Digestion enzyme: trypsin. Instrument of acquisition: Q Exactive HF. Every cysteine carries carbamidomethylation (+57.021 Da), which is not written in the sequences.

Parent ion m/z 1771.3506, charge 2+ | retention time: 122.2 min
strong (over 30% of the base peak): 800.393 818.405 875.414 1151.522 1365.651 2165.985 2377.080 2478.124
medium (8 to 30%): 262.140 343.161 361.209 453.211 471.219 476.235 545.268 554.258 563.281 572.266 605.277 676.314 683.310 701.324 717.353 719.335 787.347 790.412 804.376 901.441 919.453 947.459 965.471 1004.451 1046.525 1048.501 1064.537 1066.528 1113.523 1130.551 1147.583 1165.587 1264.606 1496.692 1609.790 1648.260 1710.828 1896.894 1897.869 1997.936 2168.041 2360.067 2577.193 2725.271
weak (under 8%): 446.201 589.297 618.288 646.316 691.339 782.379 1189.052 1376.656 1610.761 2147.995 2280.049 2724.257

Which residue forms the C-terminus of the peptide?
The residue is lysine (K).

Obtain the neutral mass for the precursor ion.
The m/z less the proton mass (1.00728), all multiplied by 2, is 3540.687 Da.

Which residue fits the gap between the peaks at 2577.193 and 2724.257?
Difference 147.064, in line with phenylalanine (F) (residue mass 147.068).

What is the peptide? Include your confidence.
FVPSASGATFVTPNPATGETLMTLFEAQAEDVDK
Match probability: 99%
Other contenders: n/a

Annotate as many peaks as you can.
y2 = 262.14, y3 = 361.21, y4 = 476.24, y5 = 605.28, y6 = 676.31, y7 = 804.38, y8 = 875.41, y9 = 1004.45, y10 = 1151.52, y11 = 1264.61, y12 = 1365.65, y13 = 1496.69, y14 = 1609.79, y15 = 1710.83, y17 = 1896.89, y18 = 1997.94, y20 = 2165.99, y21 = 2280.05, y22 = 2377.08, y22 2+ = 1189.05, y23 = 2478.12, y24 = 2577.19, y25 = 2724.26, y32 2+ = 1648.26, b6 = 589.30, b7 = 646.32, b8 = 717.35, b9 = 818.41, b10 = 965.47, b11 = 1064.54, b12 = 1165.59, y7-NH3 = 787.35, y20-H2O = 2148.00, y22-NH3 = 2360.07, b9-H2O = 800.39, b10-H2O = 947.46, b11-H2O = 1046.53, b12-H2O = 1147.58, a9 = 790.41, internal PSAS = 343.16, internal PSASGA = 471.22, y25 iso1 = 2725.27

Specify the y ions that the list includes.
y2, y3, y4, y5, y6, y7, y8, y9, y10, y11, y12, y13, y14, y15, y17, y18, y20, y21, y22, y23, y24, y25 and y32.

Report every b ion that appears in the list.
b6, b7, b8, b9, b10, b11 and b12.

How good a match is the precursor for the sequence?
A theoretical m/z of 1771.3558 puts the error at -2.9 ppm.